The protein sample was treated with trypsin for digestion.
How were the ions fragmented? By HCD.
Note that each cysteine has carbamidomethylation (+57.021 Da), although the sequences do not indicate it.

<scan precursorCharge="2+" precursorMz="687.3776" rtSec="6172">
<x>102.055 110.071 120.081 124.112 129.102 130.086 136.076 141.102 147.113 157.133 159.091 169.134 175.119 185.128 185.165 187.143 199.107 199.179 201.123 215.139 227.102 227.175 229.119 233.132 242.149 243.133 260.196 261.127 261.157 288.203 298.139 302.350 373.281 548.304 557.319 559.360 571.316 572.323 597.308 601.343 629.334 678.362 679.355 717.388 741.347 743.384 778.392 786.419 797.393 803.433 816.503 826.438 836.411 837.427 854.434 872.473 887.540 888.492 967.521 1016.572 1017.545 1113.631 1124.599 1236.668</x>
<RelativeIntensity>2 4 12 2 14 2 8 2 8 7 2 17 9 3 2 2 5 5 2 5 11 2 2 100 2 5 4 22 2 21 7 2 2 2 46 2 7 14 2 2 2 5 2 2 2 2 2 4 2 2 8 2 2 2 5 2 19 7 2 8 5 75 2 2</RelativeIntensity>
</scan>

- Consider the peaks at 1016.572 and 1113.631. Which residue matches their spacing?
  The gap amounts to 97.059; the matching residue is proline (P) at residue mass 97.053.

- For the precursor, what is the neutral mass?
  1372.741 Da. Working: subtract the proton mass 1.00728 from the m/z, then multiply by 2.

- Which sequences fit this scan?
  M[+15.9949]LPEAGSLWLLK (confidence 99%)

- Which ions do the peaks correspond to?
  233.132 → a2
1113.631 → y10
557.319 → y10++
261.127 → b2
887.540 → y8
129.102 → y1-H2O
227.102 → int. PE
816.503 → y7
147.113 → y1
1016.572 → y9
298.139 → int. PEA
199.107 → int. PE-CO
199.179 → int. LL-CO
260.196 → y2
201.123 → int. SL
227.175 → int. LL
373.281 → y3
559.360 → y4
102.055 → immonium E
130.086 → y1-NH3
797.393 → b8-H2O
159.091 → immonium W

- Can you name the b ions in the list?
  b2.

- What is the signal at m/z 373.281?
  The ion y3 accounts for m/z 373.281: the last 3 residues (LLK), charge 1+.

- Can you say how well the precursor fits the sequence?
  Theoretical m/z = 687.3785, thus error = -1.3 ppm.

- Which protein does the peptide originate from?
  Non-receptor tyrosine-protein kinase TNK1 (TNK1, Q13470), residues 1 to 12.